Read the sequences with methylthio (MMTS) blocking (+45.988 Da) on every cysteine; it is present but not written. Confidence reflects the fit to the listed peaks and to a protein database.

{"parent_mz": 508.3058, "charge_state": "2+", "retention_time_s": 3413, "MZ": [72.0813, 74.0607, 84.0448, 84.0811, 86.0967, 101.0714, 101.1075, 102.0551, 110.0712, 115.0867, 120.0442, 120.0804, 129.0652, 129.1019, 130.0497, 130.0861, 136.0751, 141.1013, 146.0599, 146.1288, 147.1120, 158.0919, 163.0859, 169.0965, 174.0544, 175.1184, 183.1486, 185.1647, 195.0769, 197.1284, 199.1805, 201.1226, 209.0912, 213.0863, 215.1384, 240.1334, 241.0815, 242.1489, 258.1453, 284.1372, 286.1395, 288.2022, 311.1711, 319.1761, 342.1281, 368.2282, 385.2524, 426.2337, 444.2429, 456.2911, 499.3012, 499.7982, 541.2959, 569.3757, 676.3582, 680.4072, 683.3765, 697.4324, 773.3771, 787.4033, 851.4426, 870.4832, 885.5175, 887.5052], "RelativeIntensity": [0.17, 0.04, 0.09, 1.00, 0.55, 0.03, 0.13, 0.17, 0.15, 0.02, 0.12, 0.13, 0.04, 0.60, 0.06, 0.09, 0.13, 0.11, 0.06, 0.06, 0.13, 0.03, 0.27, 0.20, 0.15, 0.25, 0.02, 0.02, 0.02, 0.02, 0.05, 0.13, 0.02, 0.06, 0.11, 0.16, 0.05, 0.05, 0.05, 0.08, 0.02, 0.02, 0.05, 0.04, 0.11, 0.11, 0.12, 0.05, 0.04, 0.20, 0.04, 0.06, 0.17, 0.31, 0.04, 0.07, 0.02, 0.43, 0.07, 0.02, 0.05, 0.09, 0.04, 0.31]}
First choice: KW[Trp->Kynurenin]QLAPLR
Assignment confidence: 0.90
Elemental formula: C47H78N14O11
Calculated mass: 1014.5974 Da
Bond coverage: 7 of 7
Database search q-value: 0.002
Source protein: PHD finger protein 3 (PHF3, Q92576)
Species: Homo sapiens
Precursor neutral mass: 1014.597 Da
Peak annotations: Imm-Q-NH3 at 84.0448, Imm-K-NH3 at 84.0811, Imm-L/I at 86.0967, Imm-Q at 101.0714, a1 at 101.1075, y1-NH3 at 158.0919, y1 at 175.1184, y2 at 288.2022, b2 at 319.1761, y3-NH3 at 368.2282, y3 at 385.2524, y4 at 456.2911, precursor-H2O^2+ at 499.3012, y5 at 569.3757, y6-NH3 at 680.4072, y6 at 697.4324, y7-NH3 at 870.4832, y7 at 887.5052

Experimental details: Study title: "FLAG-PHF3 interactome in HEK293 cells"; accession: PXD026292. Biological source: Homo sapiens. The study identifies PHF3 as a reader of the phosphorylated RNA polymerase II C-terminal domain and a regulator of transcription and mRNA stability. This dataset maps the PHF3 interactome: FLAG-tagged PHF3 was transiently expressed in HEK293T cells and immunoprecipitated with anti-FLAG beads, with empty-vector immunoprecipitations as controls, across several independent experiments. Conditions of this sample: strain: HEK293T; material: cells (anti-FLAG immunoprecipitate); time: 48 h after transfection; extract: glycine eluate, trypsin digest. The peptides result from digestion with trypsin. Setup: Q Exactive, HCD.